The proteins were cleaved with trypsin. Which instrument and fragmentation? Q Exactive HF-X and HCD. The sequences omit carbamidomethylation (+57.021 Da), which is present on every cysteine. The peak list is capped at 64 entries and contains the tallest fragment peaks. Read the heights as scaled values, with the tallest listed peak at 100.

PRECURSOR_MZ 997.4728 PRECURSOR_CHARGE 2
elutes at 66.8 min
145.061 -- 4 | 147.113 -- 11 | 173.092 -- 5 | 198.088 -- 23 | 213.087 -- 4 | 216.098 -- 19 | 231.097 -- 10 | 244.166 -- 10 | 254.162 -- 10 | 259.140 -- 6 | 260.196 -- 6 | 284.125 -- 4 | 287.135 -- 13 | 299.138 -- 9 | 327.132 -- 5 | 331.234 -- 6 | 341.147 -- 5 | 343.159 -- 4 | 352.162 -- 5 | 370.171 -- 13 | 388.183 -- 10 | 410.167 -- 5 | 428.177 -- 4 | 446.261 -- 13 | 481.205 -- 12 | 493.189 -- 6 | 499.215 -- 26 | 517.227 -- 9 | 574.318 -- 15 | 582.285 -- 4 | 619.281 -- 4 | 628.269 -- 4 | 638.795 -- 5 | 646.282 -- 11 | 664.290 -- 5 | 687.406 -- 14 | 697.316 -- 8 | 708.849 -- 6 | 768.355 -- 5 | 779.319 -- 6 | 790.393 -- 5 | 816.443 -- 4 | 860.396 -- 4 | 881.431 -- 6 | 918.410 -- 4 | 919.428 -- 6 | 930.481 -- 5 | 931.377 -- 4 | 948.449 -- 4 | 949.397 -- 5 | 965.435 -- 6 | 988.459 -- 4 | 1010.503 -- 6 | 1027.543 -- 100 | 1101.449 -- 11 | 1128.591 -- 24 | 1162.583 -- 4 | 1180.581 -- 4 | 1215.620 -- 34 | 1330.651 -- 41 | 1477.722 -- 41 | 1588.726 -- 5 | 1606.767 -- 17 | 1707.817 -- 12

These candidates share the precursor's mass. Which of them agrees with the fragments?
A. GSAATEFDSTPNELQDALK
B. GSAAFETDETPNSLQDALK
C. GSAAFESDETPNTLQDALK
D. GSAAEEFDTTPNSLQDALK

GSAATEFDSTPNELQDALK, option A. Compare the matched b and y ions: 22 for A, 14 for B, 10 for C and 10 for D.

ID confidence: 0.99
Peak labels: b2 = 145.061, y1 = 147.113, int. AT = 173.092, b3-H2O = 198.088, int. TE-H2O = 213.087, b3 = 216.098, int. TE = 231.097, a4 = 259.140, y2 = 260.196, b4 = 287.135, y3 = 331.234, int. PNE = 341.147, b5-H2O = 370.171, b5 = 388.183, y4 = 446.261, int. TEFD = 493.189, b6-H2O = 499.215, b6 = 517.227, y5 = 574.318, int. PNELQ = 582.285, b7-H2O = 646.282, b7 = 664.290, y6 = 687.406, int. PNELQD = 697.316, b8 = 779.319, y7 = 816.443, y8 = 930.481, b10-H2O = 949.397, parent-H2O++ = 988.459, y9 = 1027.543, y10 = 1128.591, y11 = 1215.620, y12 = 1330.651, y13 = 1477.722, y14 = 1606.767, y15 = 1707.817